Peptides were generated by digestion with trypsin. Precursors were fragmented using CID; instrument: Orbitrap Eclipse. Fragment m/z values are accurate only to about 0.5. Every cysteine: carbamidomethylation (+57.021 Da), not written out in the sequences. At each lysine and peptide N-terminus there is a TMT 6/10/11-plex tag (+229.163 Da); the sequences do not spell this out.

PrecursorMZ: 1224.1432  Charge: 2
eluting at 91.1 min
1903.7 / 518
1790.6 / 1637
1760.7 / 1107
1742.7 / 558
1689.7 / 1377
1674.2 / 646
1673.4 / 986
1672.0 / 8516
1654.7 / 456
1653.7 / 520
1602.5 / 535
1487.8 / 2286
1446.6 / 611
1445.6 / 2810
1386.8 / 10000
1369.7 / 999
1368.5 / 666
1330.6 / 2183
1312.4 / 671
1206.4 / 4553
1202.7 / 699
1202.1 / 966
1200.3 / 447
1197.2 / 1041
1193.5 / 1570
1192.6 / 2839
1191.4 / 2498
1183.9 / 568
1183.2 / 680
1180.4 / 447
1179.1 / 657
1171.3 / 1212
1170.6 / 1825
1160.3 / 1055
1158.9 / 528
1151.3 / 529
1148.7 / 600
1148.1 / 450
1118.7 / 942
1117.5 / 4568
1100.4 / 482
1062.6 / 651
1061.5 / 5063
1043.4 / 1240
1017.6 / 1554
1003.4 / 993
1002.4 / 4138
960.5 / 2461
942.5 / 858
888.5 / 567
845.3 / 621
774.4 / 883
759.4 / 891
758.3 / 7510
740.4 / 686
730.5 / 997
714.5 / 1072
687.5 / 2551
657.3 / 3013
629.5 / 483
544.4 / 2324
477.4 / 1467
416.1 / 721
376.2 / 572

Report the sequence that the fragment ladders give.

Charge 2+ and m/z 1224.1432 put the neutral mass of the precursor at 2446.272 Da.

The y series goes from the C-terminus, and its starting value is water plus a proton (19.018):
y1 376.2: +357.2 = K(+229.16)
y2 477.4: +101.2 = T
y4 687.5: +210.1 = a gap that may be L/I + P (this step gives no order)
y5 774.4: +86.9 = S
y6 888.5: +114.1 = N
y7 1002.4: +113.9 = N
y8 1117.5: +115.1 = D
y? 1386.8: +269.3 = a gap that may be L/I + R (this step gives no order)
y? 1487.8: +101.0 = T
y? 1689.7: +201.9 = a gap that may be A + M, or D + S, or T + T (this step gives no order)
y? 1790.6: +100.9 = T
y? 1903.7: +113.1 = L/I
Delta (MH+ - last y): 543.6 = a gap that may be Q + W, after taking off the terminal +229.16 (this step gives no order)

b ions read from the N-terminal end; the starting point is a proton (1.007):
b? 416.1: +415.1 = a gap that may be W, or A + D, or E + G, or S + V, after taking off the terminal +229.16 (this step gives no order)
b? 544.4: +128.3 = Q
b? 657.3: +112.9 = L/I
b? 758.3: +101.0 = T
b? 960.5: +202.2 = a gap that may be A + M, or D + S, or T + T (this step gives no order)
b? 1061.5: +101.0 = T
b? 1330.6: +269.1 = a gap that may be L/I + R (this step gives no order)
b? 1445.6: +115.0 = D
b? 1760.7: +315.1 = a gap that may be E + W (this step gives no order)

That gives (415.1 Da)QLT(202.2 Da)T(269.1 Da)DNNS(210.1 Da)TK; these steps do not settle the rest. Mass does not tell L from I, so L stands for either.

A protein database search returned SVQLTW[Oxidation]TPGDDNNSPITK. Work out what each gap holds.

[TMT6plex]-SV weighs 415.263, for the gap of 415.1.
W[Oxidation] weighs 202.074, for the gap of 202.2.
PGD weighs 269.101, for the gap of 269.1.
PI weighs 210.137, for the gap of 210.1.
Its calculated mass is 2446.275 Da, and the precursor gives 2446.272.

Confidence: 90%
Matched peaks:
* 1386.8 = y11
* 758.3 = b5
* 1061.5 = b7
* 1117.5 = y8
* 1002.4 = y7
* 657.3 = b4
* 1445.6 = b11
* 687.5 = y4
* 960.5 = b6
* 544.4 = b3
* 1487.8 = y12
* 1330.6 = b10
* 1790.6 = y14
* 477.4 = y2
* 1689.7 = y13
* 1043.4 = b7-H2O
* 1760.7 = b14
* 1369.7 = y11-NH3
* 730.5 = a5
* 1003.4 = y7 isotope
* 759.4 = b5 isotope
* 774.4 = y5
* 942.5 = b6-H2O
* 416.1 = b2
* 740.4 = b5-H2O
* 1368.5 = y11-H2O
* 1062.6 = b7 isotope
* 845.3 = y13++
* 1446.6 = b11 isotope
* 376.2 = y1
* 888.5 = y6
* 1742.7 = b14-H2O
* 1903.7 = y15
* 629.5 = a4
* 1100.4 = y8-NH3